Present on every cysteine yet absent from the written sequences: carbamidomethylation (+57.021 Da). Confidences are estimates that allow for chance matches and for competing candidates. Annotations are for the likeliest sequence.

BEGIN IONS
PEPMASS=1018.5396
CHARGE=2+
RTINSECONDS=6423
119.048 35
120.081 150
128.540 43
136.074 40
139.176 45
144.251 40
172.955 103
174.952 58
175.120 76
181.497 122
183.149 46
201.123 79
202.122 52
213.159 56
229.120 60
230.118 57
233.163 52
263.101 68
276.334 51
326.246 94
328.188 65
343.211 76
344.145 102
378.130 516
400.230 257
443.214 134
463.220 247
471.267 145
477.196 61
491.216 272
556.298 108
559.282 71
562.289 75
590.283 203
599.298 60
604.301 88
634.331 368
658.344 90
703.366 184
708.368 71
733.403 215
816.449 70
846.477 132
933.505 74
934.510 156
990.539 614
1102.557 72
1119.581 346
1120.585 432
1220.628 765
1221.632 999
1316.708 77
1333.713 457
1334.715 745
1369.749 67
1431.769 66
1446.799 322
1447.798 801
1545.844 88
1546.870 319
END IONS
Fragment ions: y(1) at 175.120 | y(3) at 343.211 | y(4) at 400.230 | y(5) at 471.267 | y(6) at 634.331 | y(7) at 733.403 | y(8) at 846.477 | y(9) at 933.505 | y(10) at 990.539 | y(11) at 1119.581 | y(12) at 1220.628 | y(13) at 1333.713 | y(14) at 1446.799 | b(2) at 263.101 | b(3) at 378.130 | b(4) at 491.216 | b(5) at 590.283 | b(6) at 703.366 | b(7) at 816.449 | y(11)-NH3 at 1102.557 | a(4) at 463.220 | a(5) at 562.289 | int SL at 201.123 | int IV at 213.159 | int DI at 229.120 | int IVL at 326.246 | int DIV at 328.188 | int DDI at 344.145 | int DDIV at 443.214 | immonium F at 120.081 | immonium Y at 136.074 | y(11) M+1 at 1120.585 | y(12) M+1 at 1221.632 | y(13) M+1 at 1334.715
Proposed peptides:
1. FDDIVLLTEGSLVYAGPAR | 99%
Modified residues: none
Elemental formula: C93H146N22O29
Backbone bonds with an ion: 16 of 18
From protein: ABC transporter G member 7 (KIW84_065945, A0A9D5A819)
Location: 375-393
Protein's organism: Pisum sativum

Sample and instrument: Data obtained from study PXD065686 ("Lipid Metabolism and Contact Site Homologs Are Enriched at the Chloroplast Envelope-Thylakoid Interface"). Species of origin: Lathyrus oleraceus. Recorded for this sample: material: chloroplast membrane fraction; extract: sucrose gradient membrane fraction, in-gel tryptic digest. Digestion enzyme: trypsin. Data acquired on Orbitrap Eclipse.